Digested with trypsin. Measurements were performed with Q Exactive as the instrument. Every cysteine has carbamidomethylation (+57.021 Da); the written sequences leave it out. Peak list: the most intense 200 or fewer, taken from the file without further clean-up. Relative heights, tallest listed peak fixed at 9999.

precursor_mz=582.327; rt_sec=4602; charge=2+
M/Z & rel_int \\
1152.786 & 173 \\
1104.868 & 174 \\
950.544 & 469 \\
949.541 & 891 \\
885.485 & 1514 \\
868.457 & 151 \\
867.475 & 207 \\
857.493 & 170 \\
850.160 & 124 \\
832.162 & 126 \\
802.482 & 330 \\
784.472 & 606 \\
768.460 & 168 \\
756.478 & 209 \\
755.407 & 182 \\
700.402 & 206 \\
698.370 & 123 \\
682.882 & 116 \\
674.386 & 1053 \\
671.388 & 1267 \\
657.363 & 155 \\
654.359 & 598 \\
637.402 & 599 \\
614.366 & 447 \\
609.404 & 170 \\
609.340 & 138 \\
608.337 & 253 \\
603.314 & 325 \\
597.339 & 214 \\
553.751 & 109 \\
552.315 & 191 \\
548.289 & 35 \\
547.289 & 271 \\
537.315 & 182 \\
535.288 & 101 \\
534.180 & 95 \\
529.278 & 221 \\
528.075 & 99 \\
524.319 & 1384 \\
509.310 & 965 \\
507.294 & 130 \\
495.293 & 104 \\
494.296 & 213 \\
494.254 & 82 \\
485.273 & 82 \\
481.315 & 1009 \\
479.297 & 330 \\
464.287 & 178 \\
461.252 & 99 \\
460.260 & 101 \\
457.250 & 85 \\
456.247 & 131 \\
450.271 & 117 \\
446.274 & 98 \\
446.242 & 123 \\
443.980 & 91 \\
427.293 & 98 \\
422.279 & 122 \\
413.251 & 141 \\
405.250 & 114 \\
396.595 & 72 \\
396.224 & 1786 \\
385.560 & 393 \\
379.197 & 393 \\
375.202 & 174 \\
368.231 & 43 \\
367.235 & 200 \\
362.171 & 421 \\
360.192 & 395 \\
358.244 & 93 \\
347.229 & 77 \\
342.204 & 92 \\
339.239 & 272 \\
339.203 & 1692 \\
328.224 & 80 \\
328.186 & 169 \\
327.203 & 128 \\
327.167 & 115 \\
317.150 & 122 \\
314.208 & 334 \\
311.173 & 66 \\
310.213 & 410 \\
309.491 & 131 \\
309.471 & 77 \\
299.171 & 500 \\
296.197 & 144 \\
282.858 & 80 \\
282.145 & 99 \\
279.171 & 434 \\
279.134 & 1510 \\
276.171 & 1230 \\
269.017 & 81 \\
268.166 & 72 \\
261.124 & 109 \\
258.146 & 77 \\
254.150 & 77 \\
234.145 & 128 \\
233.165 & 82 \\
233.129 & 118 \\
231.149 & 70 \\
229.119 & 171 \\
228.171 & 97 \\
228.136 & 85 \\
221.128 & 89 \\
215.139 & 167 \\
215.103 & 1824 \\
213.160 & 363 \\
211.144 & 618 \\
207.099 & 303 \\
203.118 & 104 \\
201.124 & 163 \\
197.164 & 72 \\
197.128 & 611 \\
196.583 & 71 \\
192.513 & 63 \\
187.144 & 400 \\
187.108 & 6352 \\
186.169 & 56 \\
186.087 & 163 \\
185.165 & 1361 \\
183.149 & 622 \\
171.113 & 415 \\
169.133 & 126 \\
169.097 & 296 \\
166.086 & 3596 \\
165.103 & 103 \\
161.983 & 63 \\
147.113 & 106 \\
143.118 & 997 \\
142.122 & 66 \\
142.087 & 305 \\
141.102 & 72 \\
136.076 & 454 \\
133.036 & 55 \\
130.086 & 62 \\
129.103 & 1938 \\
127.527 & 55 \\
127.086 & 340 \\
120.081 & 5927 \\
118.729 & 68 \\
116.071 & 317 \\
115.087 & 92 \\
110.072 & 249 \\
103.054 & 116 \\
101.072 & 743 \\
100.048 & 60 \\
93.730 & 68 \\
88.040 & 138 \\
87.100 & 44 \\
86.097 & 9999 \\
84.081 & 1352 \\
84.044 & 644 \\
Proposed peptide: DVFKPLQGLF
Confidence: 99%
Modifications: none; Formula: C57H86N12O14; Theoretical neutral mass: 1162.6386 Da; Stretches of unproven order: D1-V2, P5-L6, Q7-G8
Assignments: 84.044 -> Imm-Q-NH3 | 84.081 -> Imm-K-NH3 | 86.097 -> Imm-L/I | 87.100 -> Imm-L/I isotope | 88.040 -> a1 | 101.072 -> Imm-Q | 120.081 -> Imm-F | 143.118 -> internal GL-CO | 166.086 -> y1 | 171.113 -> internal GL | 183.149 -> internal PL-CO | 186.087 -> internal QG | 187.108 -> a2 | 211.144 -> internal PL | 215.103 -> b2 | 276.171 -> internal FK | 279.171 -> y2 | 299.171 -> internal LQG | 339.203 -> internal PLQ | 339.239 -> internal KPL | 362.171 -> b3 | 396.224 -> internal PLQG | 446.242 -> y4-H2O | 509.310 -> internal PLQGL | 657.363 -> y6-NH3 | 674.386 -> y6 | 700.402 -> b6 | 802.482 -> y7 | 857.493 -> a8 | 867.475 -> b8-H2O | 868.457 -> b8-NH3 | 885.485 -> b8
Likely interfering peptide: VIDLLNFISK, charge 2, m/z 581.35; its peaks: 147.113 -> y1 | 213.160 -> b2 | 234.145 -> y2 | 328.186 -> b3 | 347.229 -> y3 | 494.296 -> y4 | 608.337 -> y5 | 949.541 -> y8